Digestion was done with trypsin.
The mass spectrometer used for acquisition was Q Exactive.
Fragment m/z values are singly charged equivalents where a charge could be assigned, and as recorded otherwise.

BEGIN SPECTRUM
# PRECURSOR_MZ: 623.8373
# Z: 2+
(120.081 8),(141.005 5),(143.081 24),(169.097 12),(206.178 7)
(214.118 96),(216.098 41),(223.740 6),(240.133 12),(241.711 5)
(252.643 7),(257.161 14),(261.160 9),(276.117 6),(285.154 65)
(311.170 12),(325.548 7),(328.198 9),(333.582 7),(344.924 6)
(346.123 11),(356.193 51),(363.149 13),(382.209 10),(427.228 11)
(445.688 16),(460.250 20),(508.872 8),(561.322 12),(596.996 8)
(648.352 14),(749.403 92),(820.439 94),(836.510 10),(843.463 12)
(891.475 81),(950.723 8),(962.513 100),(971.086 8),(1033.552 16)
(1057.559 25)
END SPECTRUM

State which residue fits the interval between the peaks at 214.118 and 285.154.
Between the peaks lies a gap of 71.036, matching alanine (A), for which the residue mass is 71.037.

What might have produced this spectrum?
  AAAAAAATSSVEVK: 99%

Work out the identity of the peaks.
143.081,b2
214.118,b3
257.161,a4
276.117,TSS internal
285.154,b4
328.198,a5
356.193,b5
427.228,b6
561.322,y5
648.352,y6
749.403,y7
820.439,y8
891.475,y9
962.513,y10
1033.552,y11